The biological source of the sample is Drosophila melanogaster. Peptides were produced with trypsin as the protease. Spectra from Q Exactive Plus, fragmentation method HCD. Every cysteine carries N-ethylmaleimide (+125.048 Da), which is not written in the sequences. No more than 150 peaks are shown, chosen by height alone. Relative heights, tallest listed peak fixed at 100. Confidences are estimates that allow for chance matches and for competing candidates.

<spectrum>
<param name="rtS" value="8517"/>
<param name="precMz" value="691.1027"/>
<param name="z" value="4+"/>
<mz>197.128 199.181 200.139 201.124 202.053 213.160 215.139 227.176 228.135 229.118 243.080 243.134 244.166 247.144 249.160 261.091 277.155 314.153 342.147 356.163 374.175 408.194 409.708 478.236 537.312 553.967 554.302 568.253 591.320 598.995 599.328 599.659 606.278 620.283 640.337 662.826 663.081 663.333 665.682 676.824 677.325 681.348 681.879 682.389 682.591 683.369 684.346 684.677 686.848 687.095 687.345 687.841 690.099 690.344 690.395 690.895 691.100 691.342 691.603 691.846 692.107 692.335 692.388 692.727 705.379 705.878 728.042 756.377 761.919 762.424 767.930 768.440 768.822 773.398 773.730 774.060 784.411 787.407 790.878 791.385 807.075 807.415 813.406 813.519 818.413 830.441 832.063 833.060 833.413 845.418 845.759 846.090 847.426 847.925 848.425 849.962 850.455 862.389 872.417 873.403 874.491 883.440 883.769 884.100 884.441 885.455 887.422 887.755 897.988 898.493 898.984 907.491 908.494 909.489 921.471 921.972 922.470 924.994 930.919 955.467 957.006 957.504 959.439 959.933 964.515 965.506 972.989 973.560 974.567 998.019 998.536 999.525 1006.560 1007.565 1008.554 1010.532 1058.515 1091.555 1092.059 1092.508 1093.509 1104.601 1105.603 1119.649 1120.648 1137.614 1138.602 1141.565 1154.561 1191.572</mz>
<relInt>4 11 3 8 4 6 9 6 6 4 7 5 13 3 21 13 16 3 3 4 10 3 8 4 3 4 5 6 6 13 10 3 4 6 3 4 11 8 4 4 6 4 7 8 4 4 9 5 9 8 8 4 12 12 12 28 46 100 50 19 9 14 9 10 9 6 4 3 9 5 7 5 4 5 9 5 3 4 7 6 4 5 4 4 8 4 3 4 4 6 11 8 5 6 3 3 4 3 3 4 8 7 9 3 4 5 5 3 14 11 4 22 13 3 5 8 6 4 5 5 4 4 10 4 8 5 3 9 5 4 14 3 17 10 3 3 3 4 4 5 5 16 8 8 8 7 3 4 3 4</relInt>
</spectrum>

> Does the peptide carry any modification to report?
Yes - a heavy SILAC label on K22.

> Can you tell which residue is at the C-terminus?
Lysine [K].

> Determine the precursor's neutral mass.
2760.382 Da [(m/z − 1.00728) × 4].

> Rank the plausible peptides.
LNDTHWFSTHLIDLIHHCGQLK(+8.01) (99%)

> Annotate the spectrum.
{"200.139": "a2", "228.135": "b2", "409.708": "y6 2+", "478.236": "y7 2+", "553.967": "y13 3+", "554.302": "y13 3+ isotope", "591.320": "y9 2+", "620.283": "b10 2+", "662.826": "y21 4+", "665.682": "y16 3+", "676.824": "b11 2+", "677.325": "b11 2+ isotope", "681.348": "y5", "686.848": "p-NH3 4+", "687.095": "p-NH3 4+ isotope", "687.345": "p-NH3 4+ 2nd isotope", "691.100": "p 4+", "705.379": "y11 2+", "705.878": "y11 2+ isotope", "761.919": "y12 2+", "762.424": "y12 2+ isotope", "773.398": "y18 3+", "773.730": "y18 3+ isotope", "774.060": "y18 3+ 2nd isotope", "790.878": "b13 2+", "791.385": "b13 2+ isotope", "807.075": "y19 3+", "807.415": "y19 3+ isotope", "818.413": "y6", "830.441": "y13 2+", "832.063": "b20 3+", "845.418": "y20 3+", "845.759": "y20 3+ isotope", "846.090": "y20 3+ 2nd isotope", "847.426": "b14 2+", "847.925": "b14 2+ isotope", "848.425": "b14 2+ 2nd isotope", "883.440": "y21 3+", "883.769": "y21 3+ isotope", "884.100": "y21 3+ 2nd isotope", "884.441": "y21 3+ 3rd isotope", "955.467": "y7", "998.019": "y16 2+"}